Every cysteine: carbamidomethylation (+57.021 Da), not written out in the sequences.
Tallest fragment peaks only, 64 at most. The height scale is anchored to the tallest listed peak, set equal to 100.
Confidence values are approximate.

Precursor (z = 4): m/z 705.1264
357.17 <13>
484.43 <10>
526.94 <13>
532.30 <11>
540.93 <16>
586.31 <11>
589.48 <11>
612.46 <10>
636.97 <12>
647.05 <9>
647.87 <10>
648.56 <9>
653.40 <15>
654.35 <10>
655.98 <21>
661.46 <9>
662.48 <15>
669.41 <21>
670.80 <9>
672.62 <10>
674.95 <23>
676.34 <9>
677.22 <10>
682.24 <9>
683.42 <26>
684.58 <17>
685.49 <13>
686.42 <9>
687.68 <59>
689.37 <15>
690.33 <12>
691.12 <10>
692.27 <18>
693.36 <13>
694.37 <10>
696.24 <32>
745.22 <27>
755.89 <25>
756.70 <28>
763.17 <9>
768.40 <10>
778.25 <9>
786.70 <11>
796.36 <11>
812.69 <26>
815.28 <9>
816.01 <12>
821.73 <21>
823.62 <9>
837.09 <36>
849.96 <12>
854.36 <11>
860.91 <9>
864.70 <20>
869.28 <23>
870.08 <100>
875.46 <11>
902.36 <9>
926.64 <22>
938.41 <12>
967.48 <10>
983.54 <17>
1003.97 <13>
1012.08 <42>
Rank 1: LNKDDPIGNINLAM(ox)EIAEKHLDIPK, probability 0.99
Precursor mass error: +0.8 ppm
Bond coverage: 8 of 24
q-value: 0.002
Precursor neutral mass: 2816.476 Da
Stretches of unproven order: L1-D5, G8-N9, A13-D22, I23-K25
Assigned peaks: 357.17: y3, 484.43: b9^2, 540.93: b10^2, 586.31: b5, 683.42: b6, 755.89: y13^2, 796.36: b7, 812.69: y14^2, 967.48: b9

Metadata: Taxon: Mus musculus. Recorded for this sample: strain: C57BL/6J; material: soleus muscle; treatment: hypergravity. Digest: trypsin. Instrument used: LTQ Orbitrap Elite. Fragments were measured at unit resolution, so match them within 0.5 m/z.